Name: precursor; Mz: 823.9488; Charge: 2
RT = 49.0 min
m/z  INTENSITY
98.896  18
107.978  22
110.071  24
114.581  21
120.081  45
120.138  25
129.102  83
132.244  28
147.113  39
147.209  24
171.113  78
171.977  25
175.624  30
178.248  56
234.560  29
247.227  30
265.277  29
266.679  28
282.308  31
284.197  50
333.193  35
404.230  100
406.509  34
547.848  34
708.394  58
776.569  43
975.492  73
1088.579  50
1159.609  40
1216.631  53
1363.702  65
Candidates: {"GIIFGALNEQSIAWK": 0.99}
Modified residues: none | Formula: C77H119N19O21 | Calculated monoisotopic mass: 1645.8828 Da | Mass error: +0.2 ppm | Cleavages seen: 9 of 14 | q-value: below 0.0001 | Observed mass: 1645.883 Da | Residues whose order the peaks leave open: G1-I2, N8-I12
Marked peaks:
ion	m/z
y1	147.113
y2	333.193
y3	404.230
y8	975.492
y9	1088.579
y10	1159.609
y11	1216.631
y12	1363.702
b2	171.113
b3	284.197
y1-H2O	129.102
F immonium	120.081

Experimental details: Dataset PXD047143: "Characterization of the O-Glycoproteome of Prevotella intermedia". The sample was obtained from Prevotella intermedia ATCC 25611 = DSM 20706. The proteins were cleaved with trypsin. These spectra were measured on Orbitrap Fusion Lumos.